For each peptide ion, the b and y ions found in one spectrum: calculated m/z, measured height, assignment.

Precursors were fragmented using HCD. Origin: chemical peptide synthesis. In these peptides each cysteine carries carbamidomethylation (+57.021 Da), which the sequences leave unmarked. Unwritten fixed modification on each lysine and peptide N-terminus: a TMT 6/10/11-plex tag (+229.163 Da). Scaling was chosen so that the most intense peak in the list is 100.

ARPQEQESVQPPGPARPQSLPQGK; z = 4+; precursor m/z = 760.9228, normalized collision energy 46
277.684;5 (b3++),
301.207;13 (b1),
329.708;6 (y4++),
341.714;5 (b4++),
376.276;22 (y1),
406.235;28 (b5++),
433.297;55 (y2),
457.308;20 (b2),
470.264;33 (b6++),
534.785;90 (b7++),
554.361;9 (b3),
561.356;19 (y3),
578.301;97 (b8++),
627.836;24 (b9++),
658.409;100 (y4),
682.420;5 (b4),
691.865;28 (b10++),
704.417;9 (y11++),
732.928;15 (y12++),
740.391;2 (b11++),
757.399;3 (b19+++),
771.493;8 (y5),
781.454;39 (y13++),
811.462;18 (b5),
829.981;28 (y14++),
858.525;10 (y6),
894.010;2 (y15++),
939.521;7 (b6),
1068.564;26 (b7),
1083.636;20 (y8),
1135.596;3 (b19++),
1155.596;27 (b8),
1254.664;13 (b9),
1382.723;8 (b10)

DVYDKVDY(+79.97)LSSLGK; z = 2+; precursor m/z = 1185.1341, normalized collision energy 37
345.197;70 (b1),
376.276;91 (y1),
433.297;95 (y2),
444.266;37 (b2),
546.381;36 (y3),
607.329;23 (b3),
633.413;39 (y4),
647.358;17 (b7++),
720.445;46 (y5),
722.356;100 (b4),
824.460;78 (y10++),
825.415;5 (b9++),
833.529;21 (y6),
881.973;9 (y11++),
963.505;6 (y12++),
1013.039;40 (y13++),
1076.559;51 (y7),
1079.614;35 (b5),
1178.682;25 (b6),
1191.586;20 (y8),
1290.654;17 (y9),
1293.709;67 (b7),
1536.739;7 (b8),
1647.912;14 (y10),
1649.823;6 (b9)

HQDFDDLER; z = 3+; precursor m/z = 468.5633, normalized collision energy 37
175.119;48 (y1),
184.118;32 (b1++),
248.147;30 (b2++),
304.162;17 (y2),
305.661;96 (b3++),
367.229;100 (b1),
379.195;2 (b4++),
417.246;59 (y3),
436.709;6 (b5++),
494.222;5 (b6++),
495.288;12 (b2),
532.273;56 (y4),
610.315;36 (b3),
647.299;57 (y5),
794.368;25 (y6),
872.410;1 (b5),
909.395;13 (y7),
987.437;3 (b6)

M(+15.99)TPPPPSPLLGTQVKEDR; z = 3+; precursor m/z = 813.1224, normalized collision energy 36
175.119;41 (y1),
290.146;17 (y2),
377.206;27 (b1),
388.727;3 (y4++),
419.188;3 (y3),
438.261;3 (y5++),
478.253;53 (b2),
502.290;2 (y6++),
552.814;5 (y7++),
575.306;3 (b3),
581.325;8 (y8++),
637.867;11 (y9++),
672.359;2 (b4),
742.935;42 (y11++),
776.446;6 (y4),
786.451;14 (y12++),
834.978;21 (y13++),
875.515;8 (y5),
883.504;85 (y14++),
932.031;61 (y15++),
953.496;17 (b7),
980.557;100 (y16++),
1003.573;6 (y6),
1031.081;8 (y17++),
1074.611;2 (b16++),
1104.621;9 (y7),
1132.124;6 (b17++),
1161.642;41 (y8),
1163.633;3 (b9),
1274.727;20 (y9),
1276.717;2 (b10),
1387.811;6 (y10),
1484.863;23 (y11),
1571.895;8 (y12),
1668.948;18 (y13),
1766.001;17 (y14),
1863.054;6 (y15)

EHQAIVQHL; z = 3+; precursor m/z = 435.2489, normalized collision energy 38
132.102;3 (y1),
248.639;21 (b2++),
269.161;67 (y2),
312.669;96 (b3++),
348.187;100 (b4++),
359.213;81 (b1),
397.219;7 (y3),
404.737;17 (y7++),
454.264;3 (b6++),
496.272;78 (b2),
609.372;3 (y5),
624.330;8 (b3),
680.409;2 (y6),
695.367;12 (b4),
808.451;5 (b5),
907.520;2 (b6)

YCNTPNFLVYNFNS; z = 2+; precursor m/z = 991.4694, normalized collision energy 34
220.093;7 (y2),
367.161;7 (y3),
393.234;7 (b1),
553.264;6 (b2),
667.307;16 (b3),
768.355;65 (b4),
856.420;100 (y7),
979.451;35 (b6),
1126.519;44 (b7),
1239.603;46 (b8),
1338.671;36 (b9),
1501.735;5 (b10),
1615.778;3 (b11)

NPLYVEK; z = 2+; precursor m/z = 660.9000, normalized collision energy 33
344.213;100 (b1),
376.276;23 (y1),
441.266;6 (b2),
489.297;4 (y6++),
505.318;16 (y2),
554.350;12 (b3),
604.387;13 (y3),
717.413;8 (b4),
767.450;11 (y4),
816.482;4 (b5),
880.534;2 (y5),
945.524;3 (b6),
977.587;24 (y6)

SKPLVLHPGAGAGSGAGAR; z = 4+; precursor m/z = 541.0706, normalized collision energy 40
175.119;12 (y1),
303.178;2 (y3),
317.202;2 (b1),
337.734;8 (b2++),
374.215;2 (y4),
386.260;2 (b3++),
411.941;4 (b7+++),
431.236;6 (y5),
442.802;47 (b4++),
444.292;1 (b8+++),
463.299;5 (b9+++),
464.733;13 (y12++),
486.978;2 (b10+++),
492.336;100 (b5++),
505.985;3 (b11+++),
518.268;7 (y6),
548.878;74 (b6++),
575.290;27 (y7),
617.408;10 (b7++),
646.327;12 (y8),
674.460;8 (b2),
703.348;33 (y9),
771.513;1 (b3),
774.385;25 (y10),
831.407;55 (y11),
884.597;9 (b4),
928.460;28 (y12),
983.665;19 (b5),
1065.518;1 (y13),
1096.749;14 (b6)

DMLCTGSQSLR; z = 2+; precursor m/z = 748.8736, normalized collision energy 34
175.119;83 (y1),
288.203;12 (y2),
345.197;100 (b1),
375.235;9 (y3),
476.238;52 (b2),
503.294;5 (y4),
589.322;44 (b3),
590.326;12 (y5),
647.347;14 (y6),
748.395;43 (y7),
850.400;15 (b5),
907.422;14 (b6),
908.425;31 (y8),
994.453;14 (b7),
1021.510;16 (y9),
1122.512;10 (b8),
1152.550;38 (y10),
1209.544;9 (b9),
1322.628;7 (b10)

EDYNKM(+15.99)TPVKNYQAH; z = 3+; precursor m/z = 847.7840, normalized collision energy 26
156.077;86 (y1),
227.114;36 (y2),
359.213;7 (b1),
474.240;50 (b2),
518.236;14 (y4),
554.806;14 (b5++),
593.333;14 (y8++),
628.323;14 (b6++),
678.847;50 (b7++),
776.908;14 (b9++),
955.537;7 (b10++),
989.537;7 (y6),
1012.558;7 (b11++),
1034.556;43 (y13++),
1092.070;7 (y14++),
1094.090;14 (b12++),
1158.119;29 (b13++),
1185.658;29 (y8),
1193.638;100 (b14++)

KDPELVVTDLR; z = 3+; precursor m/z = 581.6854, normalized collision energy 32
175.119;4 (y1),
288.203;70 (y2),
351.731;100 (b2++),
464.779;6 (b4++),
521.321;8 (b5++),
570.855;16 (b6++),
603.346;2 (y5),
620.389;10 (b7++),
670.913;3 (b8++),
702.455;4 (b2),
728.427;83 (b9++),
784.969;1 (b10++),
815.499;2 (y7),
1041.594;36 (y9)

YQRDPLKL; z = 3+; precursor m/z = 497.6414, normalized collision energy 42
132.102;3 (y1),
339.200;24 (b3++),
350.252;3 (y4++),
393.234;38 (b1),
396.714;100 (b4++),
445.240;2 (b5++),
485.816;2 (y6++),
489.360;61 (y2),
501.782;4 (b6++),
521.292;27 (b2),
549.845;3 (y7++),
602.444;17 (y3),
677.393;4 (b3),
699.497;52 (y4),
792.420;6 (b4),
814.524;4 (y5),
1002.557;4 (b6)

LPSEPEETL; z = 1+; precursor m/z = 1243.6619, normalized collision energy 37
132.102;3 (y1),
233.150;5 (y2),
343.254;100 (b1),
362.192;2 (y3),
440.307;7 (b2),
527.339;18 (b3),
588.288;18 (y5),
656.382;28 (b4),
753.434;2 (b5),
882.477;4 (b6),
901.415;3 (y8),
1011.520;4 (b7),
1112.567;1 (b8)